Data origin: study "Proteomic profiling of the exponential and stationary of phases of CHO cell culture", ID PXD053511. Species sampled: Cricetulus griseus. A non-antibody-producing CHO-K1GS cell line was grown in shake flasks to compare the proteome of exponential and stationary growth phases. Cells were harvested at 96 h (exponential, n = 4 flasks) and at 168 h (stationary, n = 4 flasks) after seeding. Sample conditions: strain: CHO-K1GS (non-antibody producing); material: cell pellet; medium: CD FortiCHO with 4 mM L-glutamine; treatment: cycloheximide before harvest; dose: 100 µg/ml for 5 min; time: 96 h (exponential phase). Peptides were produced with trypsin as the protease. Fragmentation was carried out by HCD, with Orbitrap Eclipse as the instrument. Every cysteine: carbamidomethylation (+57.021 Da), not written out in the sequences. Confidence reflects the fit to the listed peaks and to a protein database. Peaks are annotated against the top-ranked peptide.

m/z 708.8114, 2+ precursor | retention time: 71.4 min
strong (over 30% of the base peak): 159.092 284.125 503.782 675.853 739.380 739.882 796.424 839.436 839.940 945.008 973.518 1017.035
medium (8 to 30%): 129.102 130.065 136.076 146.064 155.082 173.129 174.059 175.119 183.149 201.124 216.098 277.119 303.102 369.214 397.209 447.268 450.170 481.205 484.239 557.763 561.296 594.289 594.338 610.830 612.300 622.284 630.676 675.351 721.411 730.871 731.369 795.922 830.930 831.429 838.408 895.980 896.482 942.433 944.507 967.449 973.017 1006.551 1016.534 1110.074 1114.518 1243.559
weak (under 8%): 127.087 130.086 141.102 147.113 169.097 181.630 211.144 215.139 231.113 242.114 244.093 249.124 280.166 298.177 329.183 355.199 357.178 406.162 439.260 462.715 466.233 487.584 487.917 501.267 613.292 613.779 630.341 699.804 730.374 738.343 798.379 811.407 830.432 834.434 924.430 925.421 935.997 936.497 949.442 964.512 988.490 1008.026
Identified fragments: 147.113 (y1); 447.268 (y4); 594.338 (y5); 838.408 (y7); 967.449 (y8); 1114.518 (y9); 557.763 (y9(2+)); 1243.559 (y10); 622.284 (y10(2+)); 174.059 (b1); 303.102 (b2); 450.170 (b3); 129.102 (y1-18); 130.086 (y1-17); 949.442 (y8-18); 146.064 (a1); 699.804 (prec-18(2+))
Best match: [+42.0106]-MEFEEDFSGRK
Confidence in the match: 99%
Chemical formula: C61H89N15O22S; Precursor mass error: +3.9 ppm; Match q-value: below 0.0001; Precursor neutral mass: 1415.608 Da; Residues the ladder does not order: E5-D6, S8-R10
Probably mixed in: PADISQWSGPLSLQEVDERPQHALR, 4+, precursor 708.11. Ions: 169.097 (b2); 175.119 (y1); 284.125 (b3); 397.209 (b4); 484.239 (b5); 612.300 (b6); 721.411 (y6); 798.379 (b7); 942.433 (b9); 1006.551 (y8)